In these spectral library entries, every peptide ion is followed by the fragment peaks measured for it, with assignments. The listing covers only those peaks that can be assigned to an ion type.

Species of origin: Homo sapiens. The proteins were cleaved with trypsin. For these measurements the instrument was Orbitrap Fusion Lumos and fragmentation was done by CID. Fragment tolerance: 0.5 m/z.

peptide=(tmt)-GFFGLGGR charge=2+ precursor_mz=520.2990
751.51(100) b5+
511.41(94) parent-H2O++
638.40(66) b4+
865.56(61) b7+
808.52(60) b6+
434.32(33) b2+
581.42(31) b3+
606.45(31) y6+
272.18(30) y3-NH3+
723.50(26) a5+
230.20(23) y5++
459.32(18) y5+
753.47(17) y7+
158.07(16) y1-NH3+
406.33(13) a2+
175.11(13) y1+
287.22(12) b1+
553.42(9) a3+
215.12(9) y2-NH3+
442.32(8) y5-NH3+
289.18(7) y3+
385.20(6) y4-NH3+
402.29(6) y4+
837.51(5) a7+
259.23(4) a1+
589.36(3) y6-NH3+
582.42(3) b3+ 13C
866.53(3) b7+ 13C
Confidence: confident, 99%